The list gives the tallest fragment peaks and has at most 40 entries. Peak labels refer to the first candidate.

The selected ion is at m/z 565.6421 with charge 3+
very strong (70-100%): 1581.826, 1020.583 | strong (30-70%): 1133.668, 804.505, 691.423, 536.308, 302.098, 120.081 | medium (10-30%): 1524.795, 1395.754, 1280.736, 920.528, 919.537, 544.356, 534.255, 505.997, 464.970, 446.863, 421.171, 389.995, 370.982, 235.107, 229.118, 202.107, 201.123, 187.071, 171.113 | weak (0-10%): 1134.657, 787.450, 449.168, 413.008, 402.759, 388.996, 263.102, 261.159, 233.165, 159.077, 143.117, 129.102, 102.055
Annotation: immonium E at 102.055; immonium F at 120.081; y1-H2O at 129.102; a2 at 143.117; int. GE-CO at 159.077; b2 at 171.113; int. GE at 187.071; int. DL-CO at 201.123; int. DL at 229.118; int. FL-CO at 233.165; int. DF-CO at 235.107; int. FL at 261.159; int. DF at 263.102; int. GED at 302.098; y6(2+) at 402.759; int. GEDF at 449.168; y4 at 544.356; y5 at 691.423; y6 at 804.505; y7 at 919.537; y8 at 1020.583; y9 at 1133.668; y10 at 1280.736; y11 at 1395.754; y12 at 1524.795; y13 at 1581.826
Leading candidate: IGEDFLTDLFQLRK
Est. probability: 99%
Modifications: none; Precursor error: +0.3 ppm; Matched intensity: 76%; Bond coverage: 10 of 13; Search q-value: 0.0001; Protein: Alpha-1,4 glucan phosphorylase (pygb, A4IG19); Location: 508-521; Observed mass: 1693.904 Da

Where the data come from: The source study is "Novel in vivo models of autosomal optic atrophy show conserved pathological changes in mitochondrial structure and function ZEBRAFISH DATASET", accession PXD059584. The material is from Danio rerio. Sample conditions: material: larval heads. Digest: trypsin. Recorded on Q Exactive. Charge deconvolution was applied to those fragments whose charge was readable.